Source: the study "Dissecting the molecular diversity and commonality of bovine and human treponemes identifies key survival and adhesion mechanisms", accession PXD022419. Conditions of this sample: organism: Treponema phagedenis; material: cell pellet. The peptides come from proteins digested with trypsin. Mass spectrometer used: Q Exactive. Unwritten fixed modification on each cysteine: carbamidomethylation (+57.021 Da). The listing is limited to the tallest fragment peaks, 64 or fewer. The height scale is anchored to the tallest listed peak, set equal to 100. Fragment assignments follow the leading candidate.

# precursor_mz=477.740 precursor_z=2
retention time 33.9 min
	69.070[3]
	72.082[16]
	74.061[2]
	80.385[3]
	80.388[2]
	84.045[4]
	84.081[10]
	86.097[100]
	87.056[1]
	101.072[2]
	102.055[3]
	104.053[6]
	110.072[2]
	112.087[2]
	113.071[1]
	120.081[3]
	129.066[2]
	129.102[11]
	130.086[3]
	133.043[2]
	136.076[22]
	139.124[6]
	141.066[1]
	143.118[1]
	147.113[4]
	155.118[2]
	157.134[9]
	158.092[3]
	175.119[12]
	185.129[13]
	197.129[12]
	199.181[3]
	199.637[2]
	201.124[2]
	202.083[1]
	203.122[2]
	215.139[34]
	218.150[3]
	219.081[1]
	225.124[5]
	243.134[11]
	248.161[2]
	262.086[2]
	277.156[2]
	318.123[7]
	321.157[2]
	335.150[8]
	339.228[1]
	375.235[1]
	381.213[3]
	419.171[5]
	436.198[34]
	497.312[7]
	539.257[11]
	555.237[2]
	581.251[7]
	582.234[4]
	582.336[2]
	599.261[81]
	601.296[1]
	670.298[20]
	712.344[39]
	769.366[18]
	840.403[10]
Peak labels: 86.097 imm L/I, 599.261 y4, 712.344 y5, 436.198 y3, 215.139 a2, 136.076 imm Y, 175.119 y1, 243.134 b2, 335.150 y2, 318.123 y2-NH3, 581.251 y4-H2O, 419.171 y3-NH3, 225.124 b2-H2O, 84.045 imm E-H2O, 582.234 y4-NH3, 102.055 a1, 158.092 y1-NH3, 277.156 int(IY), 262.086 int(TC), 74.061 imm T, 112.087 imm R-NH3, 133.043 imm C(cam)
Top hit: ELIYTCR, probability 99%
PTMs: only the fixed ones; Calculated mass: 953.4641 Da; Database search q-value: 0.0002; From protein: 3-hydroxybutyryl-CoA dehydratase (crt, A0A0B7GTK2); Precursor neutral mass: 953.465 Da
Further peaks fit a co-eluting peptide: IAVMSNYR (2+, m/z 477.25): 185.129 b2, 539.257 y4, 670.298 y5, 769.366 y6, 840.403 y7